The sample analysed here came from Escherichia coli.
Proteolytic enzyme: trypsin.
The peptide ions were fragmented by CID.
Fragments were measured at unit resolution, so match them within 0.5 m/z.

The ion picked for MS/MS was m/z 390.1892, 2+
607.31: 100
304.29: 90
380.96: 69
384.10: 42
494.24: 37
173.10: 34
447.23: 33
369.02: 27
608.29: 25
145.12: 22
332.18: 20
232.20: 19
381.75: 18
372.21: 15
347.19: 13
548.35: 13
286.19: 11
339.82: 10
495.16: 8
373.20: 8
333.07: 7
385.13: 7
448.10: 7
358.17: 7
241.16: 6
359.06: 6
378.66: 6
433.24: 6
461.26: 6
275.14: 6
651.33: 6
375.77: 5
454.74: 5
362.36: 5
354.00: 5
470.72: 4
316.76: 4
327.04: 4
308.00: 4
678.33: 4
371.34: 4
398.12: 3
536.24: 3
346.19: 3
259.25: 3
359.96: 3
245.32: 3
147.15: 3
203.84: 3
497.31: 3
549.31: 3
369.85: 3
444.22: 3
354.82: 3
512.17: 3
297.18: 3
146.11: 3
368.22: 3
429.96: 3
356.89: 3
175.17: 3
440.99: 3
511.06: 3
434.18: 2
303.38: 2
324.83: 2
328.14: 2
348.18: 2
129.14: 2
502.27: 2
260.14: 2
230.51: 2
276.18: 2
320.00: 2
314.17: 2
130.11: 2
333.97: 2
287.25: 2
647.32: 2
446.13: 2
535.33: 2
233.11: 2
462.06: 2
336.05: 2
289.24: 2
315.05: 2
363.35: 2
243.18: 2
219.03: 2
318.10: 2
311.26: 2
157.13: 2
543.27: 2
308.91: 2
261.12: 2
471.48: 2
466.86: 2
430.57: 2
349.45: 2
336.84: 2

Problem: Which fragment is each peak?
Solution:
175.17 → y1
232.20 → y2
347.19 → y3
494.24 → y4
607.31 → y5
304.29 → y5^2+
678.33 → y6
339.82 → y6^2+
173.10 → b2
286.19 → b3
433.24 → b4
548.35 → b5
145.12 → a2
380.96 → prec-H2O^2+
434.18 → b4 M+1
495.16 → y4 M+1
549.31 → b5 M+1
608.29 → y5 M+1

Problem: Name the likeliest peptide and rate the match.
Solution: TALM(ox)DGR
Probability correct: 0.99

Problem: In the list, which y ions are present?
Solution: y1, y2, y3, y4, y5 and y6.

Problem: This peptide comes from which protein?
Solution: Acetate kinase (ackA, P0A6A5), residues 318 to 324.